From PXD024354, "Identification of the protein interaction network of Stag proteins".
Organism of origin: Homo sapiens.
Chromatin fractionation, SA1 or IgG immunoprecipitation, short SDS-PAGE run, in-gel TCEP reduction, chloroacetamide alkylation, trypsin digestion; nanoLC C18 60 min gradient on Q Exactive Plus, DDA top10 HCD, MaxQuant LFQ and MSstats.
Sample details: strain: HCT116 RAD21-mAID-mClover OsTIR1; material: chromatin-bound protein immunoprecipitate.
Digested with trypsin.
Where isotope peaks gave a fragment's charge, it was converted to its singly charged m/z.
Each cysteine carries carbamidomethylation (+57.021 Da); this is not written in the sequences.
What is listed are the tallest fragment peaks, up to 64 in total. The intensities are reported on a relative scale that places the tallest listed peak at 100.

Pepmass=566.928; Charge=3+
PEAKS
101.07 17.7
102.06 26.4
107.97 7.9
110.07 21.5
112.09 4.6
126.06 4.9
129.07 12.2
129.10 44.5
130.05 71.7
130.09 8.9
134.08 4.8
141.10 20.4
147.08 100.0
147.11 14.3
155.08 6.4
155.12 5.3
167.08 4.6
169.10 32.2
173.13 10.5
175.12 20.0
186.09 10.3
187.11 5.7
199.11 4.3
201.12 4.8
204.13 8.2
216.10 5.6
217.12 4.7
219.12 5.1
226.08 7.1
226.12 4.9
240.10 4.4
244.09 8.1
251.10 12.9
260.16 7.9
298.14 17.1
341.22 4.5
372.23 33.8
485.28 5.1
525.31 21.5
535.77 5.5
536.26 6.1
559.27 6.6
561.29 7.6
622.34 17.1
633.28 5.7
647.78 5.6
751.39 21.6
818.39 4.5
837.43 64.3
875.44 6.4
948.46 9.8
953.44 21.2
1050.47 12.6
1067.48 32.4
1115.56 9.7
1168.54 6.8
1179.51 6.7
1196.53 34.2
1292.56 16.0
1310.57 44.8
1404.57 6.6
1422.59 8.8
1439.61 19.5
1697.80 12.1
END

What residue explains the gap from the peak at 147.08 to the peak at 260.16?
The match is leucine or isoleucine (L/I): gap 113.08, residue mass 113.08.

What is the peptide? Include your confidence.
RVTQHESDNENEIQ, 99%

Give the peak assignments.
147.08: y_1, 260.16: y_2, 485.28: b_4, 622.34: b_5, 751.39: b_6, 953.44: b_8, 1067.48: b_9, 1196.53: b_10, 1310.57: b_11, 1439.61: b_12, 129.07: y_1-H2O, 130.05: y_1-NH3, 1050.47: b_9-NH3, 1179.51: b_10-NH3, 1292.56: b_11-H2O, 1422.59: b_12-NH3, 1168.54: a_10, 173.13: internal VT-CO, 201.12: internal VT, 216.10: internal NE-CO, 226.08: internal NE-H2O, 244.09: internal NE, 101.07: immonium Q, 102.06: immonium E, 110.07: immonium H, 112.09: immonium R-NH3

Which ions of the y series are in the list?
y1 and y2.

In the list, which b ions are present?
b4, b5, b6, b8, b9, b10, b11 and b12.

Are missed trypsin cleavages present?
1 left uncut: after R1.

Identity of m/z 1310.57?
m/z 1310.57: b_11, the first 11 residues (RVTQHESDNEN), charge 1+.